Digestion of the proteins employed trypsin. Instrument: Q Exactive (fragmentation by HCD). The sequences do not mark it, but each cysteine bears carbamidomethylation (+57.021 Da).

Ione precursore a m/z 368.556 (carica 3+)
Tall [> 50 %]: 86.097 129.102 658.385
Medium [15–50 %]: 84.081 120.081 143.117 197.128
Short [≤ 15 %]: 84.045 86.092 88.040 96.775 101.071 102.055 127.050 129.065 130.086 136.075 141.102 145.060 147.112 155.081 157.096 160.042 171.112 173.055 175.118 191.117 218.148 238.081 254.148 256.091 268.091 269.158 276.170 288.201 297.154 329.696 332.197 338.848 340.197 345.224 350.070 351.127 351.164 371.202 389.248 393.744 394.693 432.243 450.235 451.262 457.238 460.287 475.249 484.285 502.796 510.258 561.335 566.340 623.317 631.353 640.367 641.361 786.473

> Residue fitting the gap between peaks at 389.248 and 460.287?
The separation is 71.039, consistent with alanine (A) at residue mass 71.037.

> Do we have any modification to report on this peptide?
No, none.

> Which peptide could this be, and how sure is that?
  VAFKPTATIR | 0.99

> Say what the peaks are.
| m/z | ion |
|---|---|
| 658.385 | y6 |
| 86.097 | immonium L/I |
| 120.081 | immonium F |
| 143.117 | a2 |
| 84.081 | immonium K-NH3 |
| 175.118 | y1 |
| 329.696 | y6²⁺ |
| 171.112 | b2 |
| 393.744 | y7²⁺ |
| 276.170 | internal-FK |
| 502.796 | y9²⁺ |
| 561.335 | y5 |
| 786.473 | y7 |
| 460.287 | y4 |
| 389.248 | y3 |
| 288.201 | y2 |
| 641.361 | y6-NH3 |

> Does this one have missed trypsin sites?
Zero.

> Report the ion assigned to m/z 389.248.
At m/z 389.248 the ion is y3, which denotes the last 3 residues (TIR), charge 1+.

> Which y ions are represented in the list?
y1, y2, y3, y4, y5, y6, y7 and y9.

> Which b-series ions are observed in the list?
b2.